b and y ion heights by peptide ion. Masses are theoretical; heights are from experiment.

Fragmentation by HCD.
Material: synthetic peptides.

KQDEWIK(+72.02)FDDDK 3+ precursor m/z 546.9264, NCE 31
<peaks>
147.1128 (23) [y1]
189.0870 (1) [y3^2]
257.1608 (7) [b2]
262.1397 (37) [y2]
320.1347 (7) [y5^2]
344.1585 (9) [b5^2]
372.1878 (12) [b3]
377.1667 (22) [y3]
420.1927 (15) [y6^2]
476.7347 (5) [y7^2]
492.1936 (32) [y4]
500.7585 (1) [b7^2]
501.2303 (17) [b4]
569.7744 (1) [y8^2]
574.2928 (1) [b8^2]
639.2620 (100) [y5]
687.3097 (56) [b5]
800.3937 (35) [b6]
839.3781 (70) [y6]
952.4622 (7) [y7]
1000.5098 (3) [b7]
1138.5415 (1) [y8]
</peaks>

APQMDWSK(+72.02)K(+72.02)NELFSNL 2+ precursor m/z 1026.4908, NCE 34
<peaks>
132.1019 (9) [y1]
169.0972 (27) [b2]
246.1448 (65) [y2]
297.1557 (58) [b3]
333.1768 (31) [y3]
428.1962 (18) [b4]
480.2453 (19) [y4]
543.2231 (64) [b5]
608.7870 (13) [b9^2]
729.3025 (66) [b6]
730.3297 (100) [b11^2]
816.3345 (43) [b7]
1016.4506 (59) [b8]
1216.5667 (58) [b9]
1330.6096 (28) [b10]
1459.6522 (55) [b11]
</peaks>

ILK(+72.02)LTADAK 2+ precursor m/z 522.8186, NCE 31
<peaks>
147.1128 (100) [y1]
218.1499 (40) [y2]
227.1754 (50) [b2]
333.1768 (22) [y3]
409.7345 (10) [y7^2]
427.2915 (19) [b3]
466.2766 (22) [y8^2]
505.2617 (56) [y5]
540.3755 (1) [b4]
618.3457 (83) [y6]
712.4603 (1) [b6]
818.4618 (83) [y7]
931.5459 (28) [y8]
</peaks>